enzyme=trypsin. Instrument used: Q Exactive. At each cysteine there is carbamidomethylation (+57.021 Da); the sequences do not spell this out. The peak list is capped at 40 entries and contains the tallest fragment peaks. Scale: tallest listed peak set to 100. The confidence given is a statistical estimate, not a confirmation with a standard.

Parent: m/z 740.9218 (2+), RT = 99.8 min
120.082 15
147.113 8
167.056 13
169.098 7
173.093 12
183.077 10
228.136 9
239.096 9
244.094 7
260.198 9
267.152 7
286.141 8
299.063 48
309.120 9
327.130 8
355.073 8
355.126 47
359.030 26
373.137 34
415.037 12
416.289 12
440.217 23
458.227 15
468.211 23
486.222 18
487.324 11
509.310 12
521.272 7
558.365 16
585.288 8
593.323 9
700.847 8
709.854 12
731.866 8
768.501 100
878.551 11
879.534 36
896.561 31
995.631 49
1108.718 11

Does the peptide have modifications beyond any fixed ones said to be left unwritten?
No, there is none to report.

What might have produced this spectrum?
EAGDIVQPIAAGVLK (secure, 99%)

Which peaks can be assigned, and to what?
* 147.113 = y(1)
* 173.093 = a(2)
* 183.077 = b(2)-H2O
* 228.136 = internal VQ
* 244.094 = internal AGD
* 260.198 = y(2)
* 286.141 = internal GDI
* 355.126 = b(4)-H2O
* 373.137 = b(4)
* 416.289 = y(4)
* 458.227 = a(5)
* 468.211 = b(5)-H2O
* 486.222 = b(5)
* 487.324 = y(5)
* 509.310 = internal PIAAGV
* 558.365 = y(6)
* 585.288 = b(6)
* 768.501 = y(8)
* 879.534 = y(9)-NH3
* 896.561 = y(9)
* 995.631 = y(10)
* 1108.718 = y(11)